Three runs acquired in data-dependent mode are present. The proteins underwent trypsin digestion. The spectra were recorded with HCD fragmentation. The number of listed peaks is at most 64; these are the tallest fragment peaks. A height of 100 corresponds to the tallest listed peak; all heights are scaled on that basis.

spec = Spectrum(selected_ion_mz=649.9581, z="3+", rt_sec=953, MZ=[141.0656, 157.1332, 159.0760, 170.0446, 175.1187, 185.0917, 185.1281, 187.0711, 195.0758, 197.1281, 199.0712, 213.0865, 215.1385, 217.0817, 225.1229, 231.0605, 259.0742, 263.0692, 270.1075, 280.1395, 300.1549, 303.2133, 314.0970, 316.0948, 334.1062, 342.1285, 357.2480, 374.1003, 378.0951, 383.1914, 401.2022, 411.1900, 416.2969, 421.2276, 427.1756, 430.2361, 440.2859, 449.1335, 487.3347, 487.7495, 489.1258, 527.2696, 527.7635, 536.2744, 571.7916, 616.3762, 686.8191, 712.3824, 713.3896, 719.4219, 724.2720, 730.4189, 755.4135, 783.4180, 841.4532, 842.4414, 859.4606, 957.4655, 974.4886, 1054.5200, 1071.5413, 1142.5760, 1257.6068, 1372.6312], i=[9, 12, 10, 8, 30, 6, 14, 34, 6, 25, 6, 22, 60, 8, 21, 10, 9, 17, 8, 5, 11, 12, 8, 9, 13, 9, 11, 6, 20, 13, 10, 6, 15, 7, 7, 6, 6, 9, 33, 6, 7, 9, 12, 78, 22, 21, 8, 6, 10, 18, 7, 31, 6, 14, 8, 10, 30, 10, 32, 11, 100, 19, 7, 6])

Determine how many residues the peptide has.
17 amino acid residues.

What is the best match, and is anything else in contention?
ELGEM[Oxidation]DDAPDENEALKR
ID confidence: confident, 99%

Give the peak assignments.
175.1187,y1
303.2133,y2
416.2969,y3
487.3347,y4
616.3762,y5
730.4189,y6
859.4606,y7
430.2361,y7++
974.4886,y8
487.7495,y8++
1071.5413,y9
536.2744,y9++
1142.5760,y10
571.7916,y10++
1257.6068,y11
1372.6312,y12
686.8191,y12++
300.1549,b3
713.3896,y6-NH3
841.4532,y7-H2O
842.4414,y7-NH3
421.2276,y7-H2O++
957.4655,y8-NH3
1054.5200,y9-NH3
527.2696,y9-H2O++
527.7635,y9-NH3++
225.1229,b2-H2O
411.1900,b4-H2O
215.1385,a2
159.0760,internal GE-CO
185.0917,internal PD-CO
187.0711,internal GE
213.0865,internal PD
231.0605,internal DD
263.0692,internal M[Oxidation]D
316.0948,internal GEM[Oxidation]-H2O
334.1062,internal GEM[Oxidation]
342.1285,internal PDE
378.0951,internal M[Oxidation]DD
449.1335,internal GEM[Oxidation]D
Further peaks fit a co-eluting peptide: LADTIAAHM[Oxidation]PLK (2+), giving b2 185.1281, y3 357.2480, b4 401.2022, y6 712.3824, y7 783.4180